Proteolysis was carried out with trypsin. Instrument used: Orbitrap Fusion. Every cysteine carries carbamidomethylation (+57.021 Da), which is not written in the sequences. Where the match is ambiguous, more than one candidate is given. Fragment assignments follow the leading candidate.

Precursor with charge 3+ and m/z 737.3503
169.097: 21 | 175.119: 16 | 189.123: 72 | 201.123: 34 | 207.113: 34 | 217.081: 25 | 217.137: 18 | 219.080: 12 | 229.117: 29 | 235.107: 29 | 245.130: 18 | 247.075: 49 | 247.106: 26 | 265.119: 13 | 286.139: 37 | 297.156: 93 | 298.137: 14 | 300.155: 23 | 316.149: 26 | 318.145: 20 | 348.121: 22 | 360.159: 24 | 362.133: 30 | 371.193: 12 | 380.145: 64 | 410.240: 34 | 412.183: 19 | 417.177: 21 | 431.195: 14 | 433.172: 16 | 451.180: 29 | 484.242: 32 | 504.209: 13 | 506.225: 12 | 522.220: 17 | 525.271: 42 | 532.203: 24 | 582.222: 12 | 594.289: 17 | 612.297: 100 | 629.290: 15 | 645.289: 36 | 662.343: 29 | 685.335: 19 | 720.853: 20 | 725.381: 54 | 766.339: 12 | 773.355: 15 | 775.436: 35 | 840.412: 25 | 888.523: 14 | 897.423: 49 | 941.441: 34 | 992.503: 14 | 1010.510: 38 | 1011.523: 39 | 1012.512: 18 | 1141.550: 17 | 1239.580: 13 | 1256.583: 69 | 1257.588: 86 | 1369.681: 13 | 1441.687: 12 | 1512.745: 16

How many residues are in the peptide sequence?
Length: 21 residues.

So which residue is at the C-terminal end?
G, glycine.

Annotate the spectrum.
y_2 +IG 189.12; b_2 +LS 201.12; b_3 +D 316.15; b_5 +PA 484.24; b_6 +Q 612.30; b_7 +L 725.38; b_8 +D 840.41; b_9 +G 897.42; b_10 +L 1010.51; b_11 +M 1141.55; b_12 +D 1256.58; b_13 +L 1369.68; y_4-H2O 417.18; b_3-H2O 298.14; b_6-H2O 594.29; b_10-H2O 992.50; int LDG 286.14; int PAQ 297.16; int DLA 300.16; int TDM 348.12; int LMD 360.16; int YTD-H2O 362.13; int DLAA 371.19; int YTD 380.15; int PAQL 410.24; int DPAQ 412.18; int MDLA 431.20; int AYTD 451.18; b_12 M+1 1257.59

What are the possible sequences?
LSDPAQLDGLMDLAAYTDMIG
Confidence: near certain, 99%